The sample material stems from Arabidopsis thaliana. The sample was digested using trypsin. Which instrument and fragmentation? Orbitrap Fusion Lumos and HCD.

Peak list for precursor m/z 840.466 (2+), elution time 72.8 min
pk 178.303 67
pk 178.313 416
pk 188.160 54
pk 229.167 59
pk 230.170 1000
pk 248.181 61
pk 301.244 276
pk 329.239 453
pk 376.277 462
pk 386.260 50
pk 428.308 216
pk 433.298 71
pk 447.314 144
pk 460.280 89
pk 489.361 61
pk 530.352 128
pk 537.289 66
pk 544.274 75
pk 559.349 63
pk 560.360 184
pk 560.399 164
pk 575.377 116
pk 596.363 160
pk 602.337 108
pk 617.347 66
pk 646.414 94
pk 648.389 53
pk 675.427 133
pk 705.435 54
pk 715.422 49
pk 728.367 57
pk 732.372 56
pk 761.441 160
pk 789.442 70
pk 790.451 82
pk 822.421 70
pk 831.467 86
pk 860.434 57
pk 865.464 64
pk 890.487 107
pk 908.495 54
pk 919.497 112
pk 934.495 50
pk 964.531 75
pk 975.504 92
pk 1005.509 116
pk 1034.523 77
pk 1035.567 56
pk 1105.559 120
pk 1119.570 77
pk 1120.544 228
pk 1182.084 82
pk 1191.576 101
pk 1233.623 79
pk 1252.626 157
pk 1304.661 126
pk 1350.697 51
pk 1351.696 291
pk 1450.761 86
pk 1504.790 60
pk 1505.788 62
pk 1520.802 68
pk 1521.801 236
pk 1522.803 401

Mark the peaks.
376.28 [y1 +K(+229.16)], 447.31 [y2 +A], 560.40 [y3 +I], 675.43 [y4 +D], 790.45 [y5 +D], 919.50 [y6 +E], 1034.52 [y7 +D], 1105.56 [y8 +A], 1252.63 [y9 +F], 1351.70 [y10 +V], 329.24 [b1 +(+229.16)-V], 428.31 [b2 +V], 575.38 [b3 +F], 646.41 [b4 +A], 761.44 [b5 +D], 890.49 [b6 +E], 1005.51 [b7 +D], 1120.54 [b8 +D], 1233.62 [b9 +I], 1304.66 [b10 +A], 544.27 [y8-H2O^2], 301.24 [a1], 831.47 [precursor-H2O^2], 230.17 [tag ion]

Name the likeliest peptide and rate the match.
1. (+229.16)-VVFADEDDIAK(+229.16) (0.99)

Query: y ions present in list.
y1, y2, y3, y4, y5, y6, y7, y8, y9 and y10.

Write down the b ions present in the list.
b1, b2, b3, b4, b5, b6, b7, b8, b9 and b10.

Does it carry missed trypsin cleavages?
The peptide contains none.